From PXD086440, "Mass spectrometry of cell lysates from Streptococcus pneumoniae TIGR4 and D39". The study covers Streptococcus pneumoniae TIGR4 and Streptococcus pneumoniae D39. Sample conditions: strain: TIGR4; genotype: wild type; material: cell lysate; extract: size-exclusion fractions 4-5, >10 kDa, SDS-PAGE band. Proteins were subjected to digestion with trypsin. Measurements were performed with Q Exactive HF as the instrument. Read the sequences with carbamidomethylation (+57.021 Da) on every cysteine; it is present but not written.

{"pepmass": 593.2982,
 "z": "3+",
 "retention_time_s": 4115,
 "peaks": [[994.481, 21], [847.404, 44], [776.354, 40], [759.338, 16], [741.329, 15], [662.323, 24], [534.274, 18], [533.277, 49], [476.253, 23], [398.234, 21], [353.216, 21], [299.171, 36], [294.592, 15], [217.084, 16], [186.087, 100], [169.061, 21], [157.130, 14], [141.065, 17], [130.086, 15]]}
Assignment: ANLVVSEAFANEGPTMK [0.99]
Share of listed intensity explained: 81% | Backbone bonds with an ion: 9 of 16 | Taxon: Streptococcus pneumoniae
Fragment assignments:
ion	m/z
y1-NH3	130.09
b2-NH3	169.06
b2	186.09
int SE	217.08
b3	299.17
b4	398.23
y4	476.25
y5	533.28
y6	662.32
y7-NH3	759.34
y7	776.35
y8	847.40
y9	994.48